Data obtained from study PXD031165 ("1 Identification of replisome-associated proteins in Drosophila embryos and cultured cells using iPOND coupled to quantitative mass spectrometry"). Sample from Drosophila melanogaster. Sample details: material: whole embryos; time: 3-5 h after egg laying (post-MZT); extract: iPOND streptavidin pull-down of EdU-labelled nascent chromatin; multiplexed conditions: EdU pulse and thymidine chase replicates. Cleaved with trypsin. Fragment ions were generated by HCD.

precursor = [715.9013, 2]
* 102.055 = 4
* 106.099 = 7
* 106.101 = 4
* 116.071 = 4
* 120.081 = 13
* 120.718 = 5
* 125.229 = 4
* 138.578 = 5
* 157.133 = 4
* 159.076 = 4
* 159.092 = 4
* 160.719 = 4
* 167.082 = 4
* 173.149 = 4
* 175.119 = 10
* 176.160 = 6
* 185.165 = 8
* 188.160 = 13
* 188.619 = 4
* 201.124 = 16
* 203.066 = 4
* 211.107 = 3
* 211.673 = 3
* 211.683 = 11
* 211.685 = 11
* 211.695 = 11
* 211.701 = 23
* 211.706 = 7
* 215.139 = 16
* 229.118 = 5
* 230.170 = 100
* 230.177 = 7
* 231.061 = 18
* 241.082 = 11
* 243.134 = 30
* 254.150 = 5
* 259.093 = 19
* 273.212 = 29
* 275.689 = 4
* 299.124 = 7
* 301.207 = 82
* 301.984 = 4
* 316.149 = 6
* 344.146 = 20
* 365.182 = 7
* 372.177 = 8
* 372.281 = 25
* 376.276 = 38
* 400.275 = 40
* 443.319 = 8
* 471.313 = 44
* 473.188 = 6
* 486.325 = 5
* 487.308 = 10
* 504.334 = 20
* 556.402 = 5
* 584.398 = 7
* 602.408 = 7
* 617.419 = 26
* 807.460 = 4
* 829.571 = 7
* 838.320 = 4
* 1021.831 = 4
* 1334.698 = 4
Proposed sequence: DDLEELVLQK(tmt), very high
PTMs: a TMT 6/10/11-plex tag on K10
Calculated mass: 1429.7867 Da
Mass error: +0.9 ppm
Bond coverage: 7 of 9
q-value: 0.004
Source protein: BcDNA.LD26050 (wde, Q7KMH9)
Residues: 838-847
Taxon: Drosophila melanogaster
Stretches of unproven order: L6-V7
Explained peaks:
* 102.055 = 4 imm E
* 106.099 = 7 none
* 106.101 = 4 none
* 116.071 = 4 none
* 120.081 = 13 none
* 120.718 = 5 none
* 125.229 = 4 none
* 138.578 = 5 none
* 157.133 = 4 none
* 159.076 = 4 none
* 159.092 = 4 none
* 160.719 = 4 none
* 167.082 = 4 none
* 173.149 = 4 none
* 175.119 = 10 none
* 176.160 = 6 none
* 185.165 = 8 none
* 188.160 = 13 none
* 188.619 = 4 none
* 201.124 = 16 none
* 203.066 = 4 a2
* 211.107 = 3 none
* 211.673 = 3 none
* 211.683 = 11 none
* 211.685 = 11 none
* 211.695 = 11 none
* 211.701 = 23 none
* 211.706 = 7 none
* 215.139 = 16 none
* 229.118 = 5 none
* 230.170 = 100 intact tag
* 230.177 = 7 none
* 231.061 = 18 b2
* 241.082 = 11 none
* 243.134 = 30 none
* 254.150 = 5 none
* 259.093 = 19 none
* 273.212 = 29 none
* 275.689 = 4 none
* 299.124 = 7 none
* 301.207 = 82 none
* 301.984 = 4 none
* 316.149 = 6 a3
* 344.146 = 20 b3
* 365.182 = 7 none
* 372.177 = 8 none
* 372.281 = 25 none
* 376.276 = 38 y1
* 400.275 = 40 none
* 443.319 = 8 none
* 471.313 = 44 none
* 473.188 = 6 b4
* 486.325 = 5 y2-H2O
* 487.308 = 10 y2-NH3
* 504.334 = 20 y2
* 556.402 = 5 none
* 584.398 = 7 none
* 602.408 = 7 none
* 617.419 = 26 y3
* 807.460 = 4 none
* 829.571 = 7 y5
* 838.320 = 4 none
* 1021.831 = 4 none
* 1334.698 = 4 none